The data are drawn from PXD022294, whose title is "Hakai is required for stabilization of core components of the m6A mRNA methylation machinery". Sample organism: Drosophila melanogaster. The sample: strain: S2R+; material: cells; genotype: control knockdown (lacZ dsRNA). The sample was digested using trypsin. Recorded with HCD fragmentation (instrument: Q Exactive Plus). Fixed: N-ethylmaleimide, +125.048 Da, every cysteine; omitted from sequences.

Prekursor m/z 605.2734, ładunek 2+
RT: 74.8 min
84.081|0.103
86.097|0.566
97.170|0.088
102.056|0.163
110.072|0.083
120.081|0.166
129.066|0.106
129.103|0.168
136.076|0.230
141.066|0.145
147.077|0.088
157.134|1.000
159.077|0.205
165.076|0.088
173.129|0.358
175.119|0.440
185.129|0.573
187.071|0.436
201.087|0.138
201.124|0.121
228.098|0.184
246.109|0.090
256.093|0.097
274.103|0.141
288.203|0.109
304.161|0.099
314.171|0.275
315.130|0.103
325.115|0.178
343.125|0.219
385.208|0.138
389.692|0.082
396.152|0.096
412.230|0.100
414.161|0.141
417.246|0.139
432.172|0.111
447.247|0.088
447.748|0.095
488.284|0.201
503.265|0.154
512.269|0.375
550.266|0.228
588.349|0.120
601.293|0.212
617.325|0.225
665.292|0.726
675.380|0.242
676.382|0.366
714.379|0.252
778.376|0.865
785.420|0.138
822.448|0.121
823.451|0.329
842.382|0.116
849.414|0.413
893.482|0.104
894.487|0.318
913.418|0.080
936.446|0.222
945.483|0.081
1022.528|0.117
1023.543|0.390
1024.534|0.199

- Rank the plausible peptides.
  * ADSSALDDM(ox)LR (99%)

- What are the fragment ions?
  y1 at 175.12, y2 at 288.20, y4 at 550.27, y5 at 665.29, y6 at 778.38, y6++ at 389.69, y7 at 849.41, y8 at 936.45, b2 at 187.07, b3 at 274.10, b5 at 432.17, y5-CH4SO at 601.29, y6-CH4SO at 714.38, y7-CH4SO at 785.42, b3-H2O at 256.09, b4-H2O at 343.13, b5-H2O at 414.16, a2 at 159.08, a3 at 246.11, L/I immonium at 86.10
Another precursor seems to contribute: AIEAFSGEVKR (2+, m/z 603.83): b2 at 185.13, b3 at 314.17, b4 at 385.21, y5 at 588.35, y6 at 675.38, y7 at 822.45, y8 at 893.48, y9 at 1022.53